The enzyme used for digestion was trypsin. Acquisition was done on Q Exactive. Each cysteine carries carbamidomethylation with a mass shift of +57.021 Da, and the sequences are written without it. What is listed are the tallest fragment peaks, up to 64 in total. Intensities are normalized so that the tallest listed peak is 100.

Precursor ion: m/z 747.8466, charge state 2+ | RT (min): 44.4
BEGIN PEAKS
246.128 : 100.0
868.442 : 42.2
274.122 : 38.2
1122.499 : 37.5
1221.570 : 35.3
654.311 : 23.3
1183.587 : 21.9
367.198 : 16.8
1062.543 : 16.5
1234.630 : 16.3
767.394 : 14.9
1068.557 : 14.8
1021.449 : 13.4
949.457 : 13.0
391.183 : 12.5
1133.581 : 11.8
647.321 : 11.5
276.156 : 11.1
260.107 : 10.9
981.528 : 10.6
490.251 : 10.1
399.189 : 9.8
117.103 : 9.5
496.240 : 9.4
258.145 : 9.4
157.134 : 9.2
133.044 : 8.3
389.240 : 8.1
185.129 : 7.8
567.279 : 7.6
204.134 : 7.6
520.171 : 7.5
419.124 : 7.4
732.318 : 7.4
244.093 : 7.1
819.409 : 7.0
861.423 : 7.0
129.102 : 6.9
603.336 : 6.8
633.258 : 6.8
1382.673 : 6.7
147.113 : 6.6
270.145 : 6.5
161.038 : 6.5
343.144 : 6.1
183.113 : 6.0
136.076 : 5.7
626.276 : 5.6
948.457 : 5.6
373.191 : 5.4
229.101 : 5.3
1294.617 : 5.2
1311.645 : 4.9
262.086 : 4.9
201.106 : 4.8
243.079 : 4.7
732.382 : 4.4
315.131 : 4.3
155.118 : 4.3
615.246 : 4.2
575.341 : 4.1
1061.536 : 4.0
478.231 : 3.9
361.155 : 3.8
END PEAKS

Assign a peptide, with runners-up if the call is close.
CIVTCEELVDEK - secure

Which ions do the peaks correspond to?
{"y1-H2O": 129.102, "a1": 133.044, "y1": 147.113, "a2": 246.128, "y2-H2O": 258.145, "int TC": 262.086, "b2": 274.122, "y2": 276.156, "int VTC-H2O": 343.144, "int VTC": 361.155, "b3": 373.191, "y3": 391.183, "int CEE": 419.124, "y4": 490.251, "int TCEE": 520.171, "y5": 603.336, "y6": 732.382, "y7": 861.423, "y8": 1021.449, "y9": 1122.499, "y10": 1221.570}
Another precursor seems to contribute: IAQDSITLSAEYGK (2+), giving b2 185.129, y2 204.134, y3 367.198, y4 496.240, y5 567.279, y6 654.311, y7 767.394, y8 868.442, y9 981.528, y10 1068.557, y11 1183.587, y12 1311.645, y13 1382.673